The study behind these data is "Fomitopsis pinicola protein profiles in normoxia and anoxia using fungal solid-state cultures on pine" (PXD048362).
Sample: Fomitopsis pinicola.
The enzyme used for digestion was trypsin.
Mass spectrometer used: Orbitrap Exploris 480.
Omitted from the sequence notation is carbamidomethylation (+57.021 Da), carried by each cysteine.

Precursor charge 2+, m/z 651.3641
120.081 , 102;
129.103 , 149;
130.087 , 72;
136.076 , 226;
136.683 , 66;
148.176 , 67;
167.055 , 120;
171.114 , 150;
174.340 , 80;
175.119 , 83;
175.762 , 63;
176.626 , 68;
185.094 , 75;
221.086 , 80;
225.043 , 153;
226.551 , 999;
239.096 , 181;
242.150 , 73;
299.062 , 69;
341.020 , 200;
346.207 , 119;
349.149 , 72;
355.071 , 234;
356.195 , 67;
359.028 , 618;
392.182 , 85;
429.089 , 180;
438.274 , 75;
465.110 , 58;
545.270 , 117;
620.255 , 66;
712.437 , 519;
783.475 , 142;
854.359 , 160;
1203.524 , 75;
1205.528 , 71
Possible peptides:
1. LGANYAPGLVAQK (near certain)
Precursor mass error: -0.2 ppm; Bond coverage: 6 of 12; Measured neutral mass: 1300.714 Da
Ion assignments:
120.081 , 102 = ?;
129.103 , 149 = y1-H2O;
130.087 , 72 = y1-NH3;
136.076 , 226 = imm(Y);
136.683 , 66 = ?;
148.176 , 67 = ?;
167.055 , 120 = ?;
171.114 , 150 = b2;
174.340 , 80 = ?;
175.119 , 83 = ?;
175.762 , 63 = ?;
176.626 , 68 = ?;
185.094 , 75 = ?;
221.086 , 80 = ?;
225.043 , 153 = ?;
226.551 , 999 = ?;
239.096 , 181 = ?;
242.150 , 73 = b3;
299.062 , 69 = ?;
341.020 , 200 = ?;
346.207 , 119 = y3;
349.149 , 72 = int ANY;
355.071 , 234 = ?;
356.195 , 67 = b4;
359.028 , 618 = ?;
392.182 , 85 = ?;
429.089 , 180 = ?;
438.274 , 75 = int PGLVA;
465.110 , 58 = ?;
545.270 , 117 = ?;
620.255 , 66 = ?;
712.437 , 519 = y7;
783.475 , 142 = y8;
854.359 , 160 = ?;
1203.524 , 75 = ?;
1205.528 , 71 = ?